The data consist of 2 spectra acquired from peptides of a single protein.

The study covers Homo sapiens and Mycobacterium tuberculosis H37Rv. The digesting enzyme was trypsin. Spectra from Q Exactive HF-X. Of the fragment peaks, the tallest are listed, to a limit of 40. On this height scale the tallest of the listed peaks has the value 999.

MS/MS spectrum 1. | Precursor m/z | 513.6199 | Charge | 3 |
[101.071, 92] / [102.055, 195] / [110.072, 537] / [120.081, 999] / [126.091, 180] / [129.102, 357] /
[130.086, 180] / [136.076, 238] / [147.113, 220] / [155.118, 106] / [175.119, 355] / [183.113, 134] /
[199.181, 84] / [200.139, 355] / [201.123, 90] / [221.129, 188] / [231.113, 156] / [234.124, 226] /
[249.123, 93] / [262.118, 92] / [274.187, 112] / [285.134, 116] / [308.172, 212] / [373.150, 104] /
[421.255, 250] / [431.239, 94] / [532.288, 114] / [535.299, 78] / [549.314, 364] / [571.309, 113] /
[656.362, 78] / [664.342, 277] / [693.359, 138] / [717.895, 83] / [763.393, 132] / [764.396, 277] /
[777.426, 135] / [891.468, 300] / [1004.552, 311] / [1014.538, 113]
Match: NLK[Acetyl]HINIDQFVR (prob. 0.90)
Annotated peaks: 101.071 immonium Q | 110.072 immonium H | 120.081 immonium F | 126.091 immonium K(ac)-NH3 | 175.119 y1 | 200.139 a2 | 274.187 y2 | 308.172 internal-K[Acetyl]H | 421.255 y3 | 532.288 y4-NH3 | 535.299 b4 | 549.314 y4 | 571.309 y9++ | 656.362 y10++ | 664.342 y5 | 777.426 y6 | 891.468 y7 | 1004.552 y8

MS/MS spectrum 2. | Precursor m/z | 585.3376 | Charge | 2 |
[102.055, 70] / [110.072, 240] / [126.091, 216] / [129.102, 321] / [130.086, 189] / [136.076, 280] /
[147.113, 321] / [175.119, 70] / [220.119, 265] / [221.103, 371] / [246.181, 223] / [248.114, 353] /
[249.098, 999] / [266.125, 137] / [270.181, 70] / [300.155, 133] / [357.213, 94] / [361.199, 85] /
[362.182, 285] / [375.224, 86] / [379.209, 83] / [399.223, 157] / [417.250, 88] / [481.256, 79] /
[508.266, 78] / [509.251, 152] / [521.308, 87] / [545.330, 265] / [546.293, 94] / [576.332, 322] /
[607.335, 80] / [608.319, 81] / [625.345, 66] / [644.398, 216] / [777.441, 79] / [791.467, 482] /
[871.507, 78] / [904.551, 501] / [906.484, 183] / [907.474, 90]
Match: QHLFVK[Acetyl]EVK (prob. 0.90)
Annotated peaks: 102.055 immonium E | 110.072 immonium H | 126.091 immonium K(ac)-NH3 | 129.102 y1-H2O | 130.086 y1-NH3 | 147.113 y1 | 246.181 y2 | 248.114 b2-H2O | 249.098 b2-NH3 | 266.125 b2 | 270.181 internal-VK[Acetyl] | 300.155 internal-K[Acetyl]E | 357.213 y3-H2O | 361.199 b3-H2O | 362.182 b3-NH3 | 375.224 y3 | 379.209 b3 | 399.223 internal-VK[Acetyl]E | 417.250 internal-FVK[Acetyl] | 508.266 b4-H2O | 509.251 b4-NH3 | 521.308 y8++ | 545.330 y4 | 546.293 internal-FVK[Acetyl]E | 576.332 precursor-H2O++ | 607.335 b5-H2O | 608.319 b5-NH3 | 625.345 b5 | 644.398 y5 | 777.441 b6-H2O | 791.467 y6 | 904.551 y7 | 906.484 b7-H2O | 907.474 b7-NH3

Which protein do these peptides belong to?
Apolipoprotein B-100 (APOB, P04114, Homo sapiens).